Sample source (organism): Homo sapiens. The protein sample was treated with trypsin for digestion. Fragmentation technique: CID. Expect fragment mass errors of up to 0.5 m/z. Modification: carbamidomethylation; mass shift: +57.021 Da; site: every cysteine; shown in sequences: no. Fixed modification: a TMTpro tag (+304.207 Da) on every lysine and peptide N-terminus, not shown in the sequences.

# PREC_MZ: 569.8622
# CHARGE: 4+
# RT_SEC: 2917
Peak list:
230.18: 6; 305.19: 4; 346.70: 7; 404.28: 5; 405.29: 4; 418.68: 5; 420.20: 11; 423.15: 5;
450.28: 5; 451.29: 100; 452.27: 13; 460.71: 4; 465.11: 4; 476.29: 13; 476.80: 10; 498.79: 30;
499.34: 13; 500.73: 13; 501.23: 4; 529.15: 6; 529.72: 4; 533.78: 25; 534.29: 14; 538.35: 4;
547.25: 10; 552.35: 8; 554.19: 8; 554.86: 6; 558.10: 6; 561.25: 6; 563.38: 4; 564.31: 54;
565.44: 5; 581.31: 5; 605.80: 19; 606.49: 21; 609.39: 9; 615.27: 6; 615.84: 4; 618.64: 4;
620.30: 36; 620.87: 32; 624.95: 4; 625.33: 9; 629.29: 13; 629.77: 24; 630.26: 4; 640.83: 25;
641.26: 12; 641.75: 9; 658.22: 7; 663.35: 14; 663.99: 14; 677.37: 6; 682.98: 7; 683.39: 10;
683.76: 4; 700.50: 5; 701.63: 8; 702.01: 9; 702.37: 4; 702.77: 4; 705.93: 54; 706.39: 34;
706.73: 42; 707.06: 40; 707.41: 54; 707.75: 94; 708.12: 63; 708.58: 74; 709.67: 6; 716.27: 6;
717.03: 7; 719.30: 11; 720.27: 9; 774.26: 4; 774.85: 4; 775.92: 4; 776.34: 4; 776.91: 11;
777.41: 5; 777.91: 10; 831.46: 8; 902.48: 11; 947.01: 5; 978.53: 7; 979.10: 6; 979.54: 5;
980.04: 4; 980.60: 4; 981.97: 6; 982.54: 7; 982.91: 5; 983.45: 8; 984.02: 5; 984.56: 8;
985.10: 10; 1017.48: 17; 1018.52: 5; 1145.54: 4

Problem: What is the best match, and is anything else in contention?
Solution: VKDDVDKLK - very high, 99%

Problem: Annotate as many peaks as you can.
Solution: 404.28 is b1, 451.29 is y1, 452.27 is y1 iso1, 476.29 is b3++, 498.79 is y3++, 533.78 is b4++, 564.31 is y2, 565.44 is y2 iso1, 605.80 is y5++, 625.33 is y8+++, 640.83 is b6++, 663.35 is y6++

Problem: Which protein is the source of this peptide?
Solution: ORC ubiquitin ligase 1 (OBI1, Q5W0B1), residues 174 to 182.

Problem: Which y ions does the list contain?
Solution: y1, y2, y3, y5, y6 and y8.